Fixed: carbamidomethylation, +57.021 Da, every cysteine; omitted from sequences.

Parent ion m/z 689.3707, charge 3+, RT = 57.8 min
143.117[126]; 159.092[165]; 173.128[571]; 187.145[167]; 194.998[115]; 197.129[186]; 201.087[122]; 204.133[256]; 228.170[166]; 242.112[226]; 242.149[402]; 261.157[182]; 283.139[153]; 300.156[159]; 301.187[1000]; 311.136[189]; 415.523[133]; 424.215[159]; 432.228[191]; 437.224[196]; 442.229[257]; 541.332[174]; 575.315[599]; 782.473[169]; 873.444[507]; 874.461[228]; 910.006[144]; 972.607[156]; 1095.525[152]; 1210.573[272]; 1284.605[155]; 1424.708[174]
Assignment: AGLAEVKLPANEPGSSIMPGK
Posterior probability: 0.90
Molecular formula: C90H152N24O29S
Theoretical neutral mass: 2065.0878 Da
Order taken from the database: A1-L3, A4-E5, V6-L8, P9-E12, P13-I17, G20-K21
Peak annotations: 201.087 [AE internal]; 204.133 [y2]; 228.170 [VK internal]; 242.112 [PGS internal]; 242.149 [b3]; 283.139 [PAN internal]; 300.156 [AEV internal]; 301.187 [y3]; 424.215 [b5-H2O]; 432.228 [y4]; 437.224 [y9++]; 442.229 [b5]; 782.473 [b8]; 873.444 [y9]; 874.461 [b18-H2O++]; 1284.605 [y13]

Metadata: Digestion enzyme: trypsin. Fragmentation was carried out by HCD, with Q Exactive as the instrument.